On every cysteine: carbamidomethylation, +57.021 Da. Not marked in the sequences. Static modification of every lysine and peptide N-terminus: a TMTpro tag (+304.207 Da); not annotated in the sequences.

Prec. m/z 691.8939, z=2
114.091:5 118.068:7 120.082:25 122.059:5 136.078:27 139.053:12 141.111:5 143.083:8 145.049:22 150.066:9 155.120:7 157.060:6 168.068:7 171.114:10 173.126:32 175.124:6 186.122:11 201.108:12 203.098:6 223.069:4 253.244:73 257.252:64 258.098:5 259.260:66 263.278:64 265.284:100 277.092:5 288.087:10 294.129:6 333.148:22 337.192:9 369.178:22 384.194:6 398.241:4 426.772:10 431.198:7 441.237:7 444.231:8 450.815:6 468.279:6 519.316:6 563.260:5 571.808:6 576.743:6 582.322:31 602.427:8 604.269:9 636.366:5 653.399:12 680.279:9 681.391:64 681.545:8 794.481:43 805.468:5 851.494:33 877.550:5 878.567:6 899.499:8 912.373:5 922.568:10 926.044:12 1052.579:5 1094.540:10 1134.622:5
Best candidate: YNVLGAETVL, probable
Mods: only the fixed ones; Formula: C57[13C]7H104N12[15N]2O19; Calculated monoisotopic mass: 1381.7778 Da; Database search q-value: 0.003; Termini: one end was not made by the enzyme
What each peak is: 468.279 [b1]; 582.322 [b2]; 681.391 [b3]; 794.481 [b4]; 851.494 [b5]; 114.091 [y1-18]; 1134.622 [b8-18]; 653.399 [a3]; 136.078 [imm Y]

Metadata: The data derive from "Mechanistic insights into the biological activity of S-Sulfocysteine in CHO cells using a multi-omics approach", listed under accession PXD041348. Species of origin: Cricetulus griseus. Experimental condition: run type: fraction series; strain: CHO-K1 GS; material: cells; extract: tryptic peptides, high pH reversed-phase fraction; fraction: fraction 2. Protein cleavage by trypsin. What were the spectra measured on? timsTOF Pro.